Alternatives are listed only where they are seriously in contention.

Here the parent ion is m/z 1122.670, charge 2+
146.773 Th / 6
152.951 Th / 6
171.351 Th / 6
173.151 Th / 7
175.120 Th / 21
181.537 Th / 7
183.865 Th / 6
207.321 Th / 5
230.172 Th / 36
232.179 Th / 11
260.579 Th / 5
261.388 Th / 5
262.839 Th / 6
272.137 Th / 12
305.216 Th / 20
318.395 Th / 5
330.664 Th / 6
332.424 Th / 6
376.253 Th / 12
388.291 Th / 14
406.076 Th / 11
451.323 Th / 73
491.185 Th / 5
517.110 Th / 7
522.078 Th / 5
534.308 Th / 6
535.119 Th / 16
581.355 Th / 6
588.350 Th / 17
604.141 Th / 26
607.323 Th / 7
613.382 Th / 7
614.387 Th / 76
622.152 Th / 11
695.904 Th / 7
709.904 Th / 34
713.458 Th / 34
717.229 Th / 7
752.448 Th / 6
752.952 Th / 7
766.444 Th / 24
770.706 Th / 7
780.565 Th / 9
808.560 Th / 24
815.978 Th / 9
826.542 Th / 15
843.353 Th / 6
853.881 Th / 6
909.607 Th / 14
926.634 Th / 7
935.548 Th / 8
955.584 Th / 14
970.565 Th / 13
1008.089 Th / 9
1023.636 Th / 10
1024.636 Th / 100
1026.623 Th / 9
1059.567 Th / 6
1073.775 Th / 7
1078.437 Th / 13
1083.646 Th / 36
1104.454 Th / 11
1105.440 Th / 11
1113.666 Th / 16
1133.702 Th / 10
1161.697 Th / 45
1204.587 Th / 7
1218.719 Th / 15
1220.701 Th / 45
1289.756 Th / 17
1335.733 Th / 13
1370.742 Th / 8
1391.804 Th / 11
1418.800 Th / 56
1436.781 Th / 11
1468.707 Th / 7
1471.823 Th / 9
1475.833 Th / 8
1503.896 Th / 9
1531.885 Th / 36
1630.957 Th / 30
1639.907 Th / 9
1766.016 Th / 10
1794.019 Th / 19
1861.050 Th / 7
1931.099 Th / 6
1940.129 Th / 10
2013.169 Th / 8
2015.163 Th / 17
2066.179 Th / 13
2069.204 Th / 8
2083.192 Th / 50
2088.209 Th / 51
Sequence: (tmtpro)-AK(tmtpro)TDHGAEIVYK(tmtpro) (prob. 0.99)
Elemental formula: C83[13C]21H169N19[15N]6O28 | Calculated monoisotopic mass: 2243.3096 Da | Matched intensity: 56% | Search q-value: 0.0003 | Taxon: Mus musculus | Precursor neutral mass: 2243.325 Da
Peak assignments:
b(4): 1024.636
y(2): 614.387
y(1): 451.323
b(8): 1418.800
b(5): 1161.697
y(8): 1220.701
b(9): 1531.885
y(7): 1083.646
b(8)++: 709.904
y(3): 713.458
b(10): 1630.957
b(9)++: 766.444
b(2): 808.560
cleaved tag: 305.216
b(11): 1794.019
b(7): 1289.756
precursor-H2O++: 1113.666
y(4): 826.542
b(6): 1218.719
y(5): 955.584
b(3): 909.607
y(9): 1335.733
b(1): 376.253
y(10): 1436.781
a(11): 1766.016
a(5): 1133.702
a(2): 780.565
y(6): 1026.623
b(10)++: 815.978
a(9): 1503.896

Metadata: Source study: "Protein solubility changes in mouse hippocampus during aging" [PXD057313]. Origin (species): Mus musculus. The sample: run type: fraction series; material: hippocampus; fraction: 1. The digest was prepared with trypsin. The fragmentation method was HCD, and the measurements were made on Orbitrap Exploris 480.